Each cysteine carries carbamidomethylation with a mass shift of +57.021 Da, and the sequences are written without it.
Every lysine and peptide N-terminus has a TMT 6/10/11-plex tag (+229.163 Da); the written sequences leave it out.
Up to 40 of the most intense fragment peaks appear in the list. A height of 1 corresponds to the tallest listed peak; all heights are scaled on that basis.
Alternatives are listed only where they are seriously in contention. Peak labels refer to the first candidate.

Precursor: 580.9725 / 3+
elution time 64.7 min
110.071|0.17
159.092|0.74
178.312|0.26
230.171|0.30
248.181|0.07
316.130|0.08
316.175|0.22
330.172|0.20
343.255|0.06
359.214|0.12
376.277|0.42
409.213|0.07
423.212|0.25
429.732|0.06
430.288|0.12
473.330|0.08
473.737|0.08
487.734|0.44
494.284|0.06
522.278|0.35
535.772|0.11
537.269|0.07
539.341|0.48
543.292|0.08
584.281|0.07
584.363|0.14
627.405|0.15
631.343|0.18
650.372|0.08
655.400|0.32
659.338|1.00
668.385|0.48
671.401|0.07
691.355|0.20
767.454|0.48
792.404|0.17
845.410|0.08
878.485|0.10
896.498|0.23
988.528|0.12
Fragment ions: 659.338 = b(3), 159.092 = imm. W, 767.454 = y(4), 668.385 = y(3), 539.341 = y(2), 487.734 = b(5)++, 376.277 = y(1), 522.278 = b(2), 230.171 = intact tag, 423.212 = b(4)++, 896.498 = y(5), 330.172 = b(3)++, 631.343 = a(3), 110.071 = imm. H, 359.214 = b(1), 878.485 = y(5)-H2O, 650.372 = y(3)-H2O, 316.130 = int WE, 845.410 = b(4), 537.269 = b(6)++, 494.284 = a(2)
Possible identities:
  EYHWEVEYK: almost certain, 99%
Monoisotopic mass: 1739.8925 Da | Error: +1.8 ppm | Matched intensity: 72% | Neutral mass: 1739.896 Da
Likely also present: SIPGAPPVTPAGSFGR, 3+, precursor 580.66. Ions: 430.288 = b(2), 584.363 = b(4), 655.400 = b(5), 691.355 = y(7), 792.404 = y(8), 988.528 = y(10)

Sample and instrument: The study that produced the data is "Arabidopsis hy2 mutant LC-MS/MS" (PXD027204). The sample derives from Arabidopsis thaliana. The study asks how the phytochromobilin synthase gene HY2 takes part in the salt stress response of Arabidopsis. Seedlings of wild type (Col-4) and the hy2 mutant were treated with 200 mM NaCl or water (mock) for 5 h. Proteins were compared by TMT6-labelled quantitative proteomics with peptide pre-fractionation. Proteins were subjected to digestion with trypsin. Recorded with HCD fragmentation (instrument: Orbitrap Fusion Lumos).